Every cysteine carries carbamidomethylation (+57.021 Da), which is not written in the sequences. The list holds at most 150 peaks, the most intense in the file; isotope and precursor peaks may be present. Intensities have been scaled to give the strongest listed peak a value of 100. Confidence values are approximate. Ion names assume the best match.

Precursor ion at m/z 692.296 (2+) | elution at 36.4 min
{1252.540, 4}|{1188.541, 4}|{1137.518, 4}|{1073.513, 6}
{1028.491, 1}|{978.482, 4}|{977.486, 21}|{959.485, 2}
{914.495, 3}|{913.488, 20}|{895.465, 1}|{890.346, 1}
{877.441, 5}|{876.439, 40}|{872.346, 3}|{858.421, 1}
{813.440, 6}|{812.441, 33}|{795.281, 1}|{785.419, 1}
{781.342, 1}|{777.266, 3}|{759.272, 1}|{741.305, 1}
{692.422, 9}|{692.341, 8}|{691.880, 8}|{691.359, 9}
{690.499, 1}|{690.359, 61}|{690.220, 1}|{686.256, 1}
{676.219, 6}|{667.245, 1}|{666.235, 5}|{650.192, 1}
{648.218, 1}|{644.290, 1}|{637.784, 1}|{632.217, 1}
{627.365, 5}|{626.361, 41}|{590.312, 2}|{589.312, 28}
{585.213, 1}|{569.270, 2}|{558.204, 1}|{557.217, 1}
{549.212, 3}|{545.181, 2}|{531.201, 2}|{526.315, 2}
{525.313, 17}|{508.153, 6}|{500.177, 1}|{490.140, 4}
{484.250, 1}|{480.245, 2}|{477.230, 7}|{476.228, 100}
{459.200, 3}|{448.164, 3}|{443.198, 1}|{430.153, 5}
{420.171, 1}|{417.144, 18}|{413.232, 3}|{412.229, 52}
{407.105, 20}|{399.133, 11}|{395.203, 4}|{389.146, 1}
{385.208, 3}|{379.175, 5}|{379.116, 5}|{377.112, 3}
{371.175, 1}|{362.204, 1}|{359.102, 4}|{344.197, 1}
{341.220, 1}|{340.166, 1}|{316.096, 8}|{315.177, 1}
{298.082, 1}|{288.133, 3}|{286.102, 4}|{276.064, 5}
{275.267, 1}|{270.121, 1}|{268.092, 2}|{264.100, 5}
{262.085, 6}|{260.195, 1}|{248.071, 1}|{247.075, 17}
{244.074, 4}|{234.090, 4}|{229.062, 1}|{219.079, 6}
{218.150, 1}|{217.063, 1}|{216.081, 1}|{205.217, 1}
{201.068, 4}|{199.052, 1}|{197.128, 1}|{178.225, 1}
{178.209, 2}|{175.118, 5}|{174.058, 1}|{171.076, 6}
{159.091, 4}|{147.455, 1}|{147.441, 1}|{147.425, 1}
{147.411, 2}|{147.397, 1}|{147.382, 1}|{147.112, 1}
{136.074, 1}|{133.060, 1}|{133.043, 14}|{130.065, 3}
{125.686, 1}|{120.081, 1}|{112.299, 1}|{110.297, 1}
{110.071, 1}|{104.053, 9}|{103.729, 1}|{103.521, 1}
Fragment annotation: {"175.118": "y1", "379.175": "y3", "476.228": "y4", "589.312": "y5", "690.359": "y6", "876.439": "y7", "977.486": "y8", "1137.518": "y9", "1252.540": "y10", "247.075": "b2", "407.105": "b3", "508.153": "b4", "795.281": "b6", "315.177": "y3-CH4SO", "412.229": "y4-CH4SO", "459.200": "y4-NH3", "525.313": "y5-CH4SO", "626.361": "y6-CH4SO", "812.441": "y7-CH4SO", "858.421": "y7-H2O", "913.488": "y8-CH4SO", "480.245": "y8-H2O++", "1073.513": "y9-CH4SO", "1188.541": "y10-CH4SO", "229.062": "b2-H2O", "490.140": "b4-H2O", "676.219": "b5-H2O", "777.266": "b6-H2O", "890.346": "b7-H2O", "219.079": "a2", "234.090": "int(CT-CO)", "244.074": "int(CT-H2O)", "248.071": "int(DC-CO)", "262.085": "int(CT)", "270.121": "int(TW-H2O)", "276.064": "int(DC)", "288.133": "int(TW)", "359.102": "int(DCT-H2O)", "377.112": "int(DCT)", "430.153": "int(CTW-H2O)", "448.164": "int(CTW)", "549.212": "int(CTWT)", "104.053": "immonium M", "133.043": "immonium C(cam)", "159.091": "immonium W", "413.232": "y4-CH4SO isotope", "477.230": "y4 isotope", "526.315": "y5-CH4SO isotope", "590.312": "y5 isotope", "627.365": "y6-CH4SO isotope", "691.359": "y6 isotope", "813.440": "y7-CH4SO isotope", "877.441": "y7 isotope", "914.495": "y8-CH4SO isotope", "978.482": "y8 isotope"}
Call: MDCTWTLPGM[+15.9949]R, 99%
PTMs: oxidation on M10
Molecular formula: C57H90N16O18S3
Intensity explained: 79%
Backbone bonds with an ion: 9 of 10
Stretches of unproven order: G9-M10

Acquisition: Experimental condition: run type: standard; material: synthetic tryptic peptide pool. Instrument and fragmentation method: Orbitrap Fusion ETD, HCD. Sample: chemically synthesised peptides.